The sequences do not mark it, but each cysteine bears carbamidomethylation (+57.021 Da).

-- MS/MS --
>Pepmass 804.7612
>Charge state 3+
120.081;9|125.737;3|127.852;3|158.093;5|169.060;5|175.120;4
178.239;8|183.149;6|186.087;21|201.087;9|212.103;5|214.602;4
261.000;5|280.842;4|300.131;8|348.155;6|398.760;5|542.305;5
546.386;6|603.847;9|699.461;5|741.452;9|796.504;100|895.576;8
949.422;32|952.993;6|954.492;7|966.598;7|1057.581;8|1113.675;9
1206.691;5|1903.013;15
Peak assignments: 796.504 [y7], 186.087 [b2], 1903.013 [y17], 120.081 [imm F], 1113.675 [y10], 895.576 [y8], 300.131 [b3], 966.598 [y9], 348.155 [int(EFA)], 398.760 [y7++], 699.461 [y6], 212.103 [int(NP)], 169.060 [b2-NH3], 158.093 [a2]
Leading candidate: NANPLPNTSNFEFAVPSLPVRK
Conf.: 0.90
Could also be: none found
Chemical formula: C109H170N30O32 | Explained intensity: 61% | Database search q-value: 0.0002 | Source protein: Transcription factor stalky-like (LOC113495081, A0A7E5VME2) | Location: 385-406 | Observed mass: 2411.262 Da | Order not fixed by the main ion series: N1-A2, P4-L5, P6-E12, S17-K22

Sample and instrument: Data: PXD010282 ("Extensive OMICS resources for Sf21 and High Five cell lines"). Species in the dataset: Spodoptera frugiperda and Trichoplusia ni. Digest: trypsin. The peak lists were processed by MaxQuant, which moves fragments of known charge to their 1+ m/z.